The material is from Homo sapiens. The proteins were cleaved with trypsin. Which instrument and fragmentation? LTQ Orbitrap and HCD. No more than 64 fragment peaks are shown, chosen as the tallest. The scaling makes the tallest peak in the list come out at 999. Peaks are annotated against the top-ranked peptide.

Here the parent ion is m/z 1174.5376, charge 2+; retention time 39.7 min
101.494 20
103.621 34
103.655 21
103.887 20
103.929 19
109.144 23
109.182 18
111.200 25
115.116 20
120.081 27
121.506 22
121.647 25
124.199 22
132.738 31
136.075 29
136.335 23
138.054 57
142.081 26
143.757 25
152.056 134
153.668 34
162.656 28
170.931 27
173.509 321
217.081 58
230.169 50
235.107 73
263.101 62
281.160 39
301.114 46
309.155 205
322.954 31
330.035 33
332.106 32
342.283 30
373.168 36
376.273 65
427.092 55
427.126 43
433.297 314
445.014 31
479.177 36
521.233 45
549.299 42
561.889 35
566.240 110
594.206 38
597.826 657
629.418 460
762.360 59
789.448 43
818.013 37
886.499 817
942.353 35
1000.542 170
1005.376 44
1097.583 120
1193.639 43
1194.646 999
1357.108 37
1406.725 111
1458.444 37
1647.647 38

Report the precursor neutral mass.
By the relation M = (m/z − 1.00728) × 2, M is 2347.061 Da.

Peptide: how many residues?
19 residues in total.

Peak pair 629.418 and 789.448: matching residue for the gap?
Observed 160.030, residue mass 160.031, matched to cysteine (C) with carbamidomethylation.

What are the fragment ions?
ion	m/z
y1	376.273
y2	433.297
y4	629.418
y5	789.448
y6	886.499
y7	1000.542
y8	1097.583
y9	1194.646
y9^2+	597.826
y11	1406.725
b2	263.101
b4	479.177
b5	594.206
b8	942.353
a2	235.107
internal SE	217.081
internal DQG	301.114
internal PPN	309.155
internal SED	332.106
internal PDPPN	521.233
internal PPNPC(cam)	566.240
imm F	120.081
imm Y	136.075
tag ion	230.169

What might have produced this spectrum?
#1 DFSEDQGYPDPPNPC(cam)PVGK(tmt) (very high)

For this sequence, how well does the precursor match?
The theoretical m/z is 1174.5388, which gives an error of -1.0 ppm.

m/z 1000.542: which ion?
What appears at m/z 1000.542 is y7, namely the last 7 residues (NPCPVGK), charge 1+.